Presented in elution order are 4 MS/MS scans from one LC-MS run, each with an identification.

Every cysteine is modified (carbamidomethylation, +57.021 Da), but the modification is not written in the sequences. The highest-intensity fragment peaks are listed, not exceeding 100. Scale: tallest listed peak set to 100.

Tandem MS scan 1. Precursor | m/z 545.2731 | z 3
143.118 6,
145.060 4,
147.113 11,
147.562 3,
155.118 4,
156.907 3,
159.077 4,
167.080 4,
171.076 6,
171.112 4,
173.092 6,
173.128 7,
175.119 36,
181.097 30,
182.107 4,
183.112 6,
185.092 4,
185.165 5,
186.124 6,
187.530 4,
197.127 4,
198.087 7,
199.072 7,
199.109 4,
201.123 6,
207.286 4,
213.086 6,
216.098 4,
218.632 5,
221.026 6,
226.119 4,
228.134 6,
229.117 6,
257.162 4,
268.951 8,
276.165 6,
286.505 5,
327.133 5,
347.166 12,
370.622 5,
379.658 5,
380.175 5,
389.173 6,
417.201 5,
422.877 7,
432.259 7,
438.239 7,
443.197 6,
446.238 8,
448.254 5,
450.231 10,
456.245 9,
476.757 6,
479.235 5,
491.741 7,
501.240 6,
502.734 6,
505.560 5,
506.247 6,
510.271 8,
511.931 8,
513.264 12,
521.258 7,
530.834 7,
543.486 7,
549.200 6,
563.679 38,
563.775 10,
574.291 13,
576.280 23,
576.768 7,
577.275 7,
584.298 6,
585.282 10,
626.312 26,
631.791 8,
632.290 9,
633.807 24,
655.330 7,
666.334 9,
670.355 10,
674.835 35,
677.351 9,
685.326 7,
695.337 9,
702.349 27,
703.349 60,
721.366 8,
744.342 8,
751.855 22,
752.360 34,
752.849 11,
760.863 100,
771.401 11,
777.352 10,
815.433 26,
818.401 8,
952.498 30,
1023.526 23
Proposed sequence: IN[Deamidated]GPNNAHIQQVGDR
Match probability: 0.99
Competing matches: n/a
Elemental formula: C67H108N24O24
Bond coverage: 12 of 14
Peak labels:
  175.119 y1
  201.123 a2
  228.134 internal QV
  229.117 b2
  347.166 y3
  446.238 y4
  450.231 y12³⁺
  476.757 y8²⁺
  574.291 y5
  626.312 y11²⁺
  666.334 y12-NH3²⁺
  674.835 y12²⁺
  685.326 y6-NH3
  702.349 y6
  703.349 y13²⁺
  751.855 y14-H2O²⁺
  752.360 y14-NH3²⁺
  760.863 y14²⁺
  815.433 y7
  952.498 y8
  1023.526 y9

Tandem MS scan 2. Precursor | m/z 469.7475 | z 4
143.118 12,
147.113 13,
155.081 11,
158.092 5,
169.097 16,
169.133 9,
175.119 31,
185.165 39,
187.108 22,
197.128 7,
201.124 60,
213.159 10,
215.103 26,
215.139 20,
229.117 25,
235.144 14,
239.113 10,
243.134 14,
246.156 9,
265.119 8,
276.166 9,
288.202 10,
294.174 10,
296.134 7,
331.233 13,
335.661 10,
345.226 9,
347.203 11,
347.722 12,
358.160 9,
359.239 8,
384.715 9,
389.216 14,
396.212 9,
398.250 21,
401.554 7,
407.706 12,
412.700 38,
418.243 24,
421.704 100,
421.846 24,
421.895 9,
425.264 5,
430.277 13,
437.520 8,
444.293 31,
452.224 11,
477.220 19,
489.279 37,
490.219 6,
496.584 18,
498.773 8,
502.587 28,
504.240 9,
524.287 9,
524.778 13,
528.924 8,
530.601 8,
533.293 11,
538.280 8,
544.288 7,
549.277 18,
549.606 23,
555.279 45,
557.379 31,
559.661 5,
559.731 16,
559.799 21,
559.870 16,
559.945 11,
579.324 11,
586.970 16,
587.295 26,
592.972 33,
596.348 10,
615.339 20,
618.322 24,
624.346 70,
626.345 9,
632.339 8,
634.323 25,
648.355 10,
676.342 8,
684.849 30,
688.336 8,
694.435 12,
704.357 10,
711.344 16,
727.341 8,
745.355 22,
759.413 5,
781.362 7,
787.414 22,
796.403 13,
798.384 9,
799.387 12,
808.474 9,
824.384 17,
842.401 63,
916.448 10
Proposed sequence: VLGTHTSDEQNHLVVAR
Match probability: 0.99
Competing matches: n/a
Elemental formula: C79H130N26O27
Bond coverage: 13 of 16
Protein's organism: Homo sapiens
Peak labels:
  158.092 y1-NH3
  175.119 y1
  185.165 a2
  213.159 b2
  246.156 y2
  296.134 internal GTH
  345.226 y3
  347.722 y6²⁺
  444.293 y4
  502.587 y13³⁺
  524.287 y9-H2O²⁺
  524.778 y9-NH3²⁺
  533.293 y9²⁺
  555.279 y15³⁺
  557.379 y5
  592.972 y16³⁺
  634.323 y11²⁺
  676.342 y12-NH3²⁺
  684.849 y12²⁺
  694.435 y6
  808.474 y7

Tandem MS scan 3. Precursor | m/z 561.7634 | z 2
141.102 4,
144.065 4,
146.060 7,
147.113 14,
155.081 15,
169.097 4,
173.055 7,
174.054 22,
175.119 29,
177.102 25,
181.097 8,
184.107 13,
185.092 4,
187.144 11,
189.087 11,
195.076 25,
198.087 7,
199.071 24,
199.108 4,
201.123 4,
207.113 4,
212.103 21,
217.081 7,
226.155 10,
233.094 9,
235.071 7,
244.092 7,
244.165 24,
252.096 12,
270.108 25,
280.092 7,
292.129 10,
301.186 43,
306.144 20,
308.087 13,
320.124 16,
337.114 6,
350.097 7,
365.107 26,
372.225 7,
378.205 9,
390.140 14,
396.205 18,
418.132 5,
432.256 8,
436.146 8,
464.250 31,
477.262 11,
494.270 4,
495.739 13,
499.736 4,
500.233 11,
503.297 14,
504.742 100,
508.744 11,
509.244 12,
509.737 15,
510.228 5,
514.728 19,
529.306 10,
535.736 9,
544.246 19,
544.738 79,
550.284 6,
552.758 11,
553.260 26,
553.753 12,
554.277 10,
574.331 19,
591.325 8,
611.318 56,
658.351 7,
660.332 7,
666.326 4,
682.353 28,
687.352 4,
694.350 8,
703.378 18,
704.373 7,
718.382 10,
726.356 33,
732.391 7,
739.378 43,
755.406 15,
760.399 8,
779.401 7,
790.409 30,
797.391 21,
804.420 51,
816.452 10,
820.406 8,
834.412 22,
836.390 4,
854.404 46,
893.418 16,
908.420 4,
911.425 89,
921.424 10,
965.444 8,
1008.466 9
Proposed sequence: NPGDGAFYGPK
Match probability: 0.99
Competing matches: n/a
Elemental formula: C51H71N13O16
Bond coverage: 10 of 10
Protein's organism: Homo sapiens
Peak labels:
  147.113 y1
  184.107 a2
  195.076 b2-NH3
  212.103 b2
  226.155 y2-H2O
  244.092 internal DGA
  244.165 y2
  252.096 b3-NH3
  270.108 internal PGD
  301.186 y3
  464.250 y4
  495.739 y10-H2O²⁺
  504.742 y10²⁺
  552.758 parent-H2O²⁺
  611.318 y5
  682.353 y6
  739.378 y7
  836.390 y8-H2O
  854.404 y8
  893.418 y9-H2O
  911.425 y9

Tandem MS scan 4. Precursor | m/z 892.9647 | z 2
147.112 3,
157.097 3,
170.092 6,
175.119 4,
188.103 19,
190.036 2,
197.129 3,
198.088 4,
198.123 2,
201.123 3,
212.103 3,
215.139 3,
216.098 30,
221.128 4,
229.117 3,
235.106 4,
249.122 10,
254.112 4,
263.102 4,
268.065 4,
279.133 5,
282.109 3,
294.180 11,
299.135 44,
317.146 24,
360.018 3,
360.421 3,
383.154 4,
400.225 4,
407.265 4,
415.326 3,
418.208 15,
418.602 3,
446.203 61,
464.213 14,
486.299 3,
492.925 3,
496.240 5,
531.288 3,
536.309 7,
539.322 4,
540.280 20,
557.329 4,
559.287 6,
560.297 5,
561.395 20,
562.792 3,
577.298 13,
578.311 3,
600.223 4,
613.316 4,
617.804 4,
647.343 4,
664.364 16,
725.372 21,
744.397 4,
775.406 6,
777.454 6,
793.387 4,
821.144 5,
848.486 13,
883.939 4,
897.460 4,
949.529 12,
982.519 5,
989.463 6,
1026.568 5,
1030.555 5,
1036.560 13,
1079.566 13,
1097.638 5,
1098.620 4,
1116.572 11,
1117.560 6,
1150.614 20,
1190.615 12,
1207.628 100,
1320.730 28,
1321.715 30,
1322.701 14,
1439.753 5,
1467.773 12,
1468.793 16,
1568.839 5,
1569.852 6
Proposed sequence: [Acetyl]-SSTFIGNSTAIQELFK
Match probability: 0.90
Competing matches: n/a
Elemental formula: C80H125N19O27
Bond coverage: 14 of 15
Protein's organism: Homo sapiens
Peak labels:
  147.112 y1
  294.180 y2
  407.265 y3
  536.309 y4
  647.343 y5-NH3
  664.364 y5
  777.454 y6
  848.486 y7
  883.939 parent-H2O²⁺
  949.529 y8
  1036.560 y9
  1150.614 y10
  1190.615 y11-NH3
  1207.628 y11
  1320.730 y12
  1467.773 y13
  1568.839 y14
  1569.852 y14 isotope

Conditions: organism=Homo sapiens. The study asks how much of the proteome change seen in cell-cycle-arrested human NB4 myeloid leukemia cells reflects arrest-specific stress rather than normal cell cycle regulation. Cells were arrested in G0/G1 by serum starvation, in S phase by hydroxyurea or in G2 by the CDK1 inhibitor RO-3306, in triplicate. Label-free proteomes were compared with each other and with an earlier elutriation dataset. Sample conditions: strain: NB4; material: cells; medium: RPMI-1640; method: label-free nanoLC-MS/MS, Q Exactive, Top10 HCD. Fragmentation was done with HCD.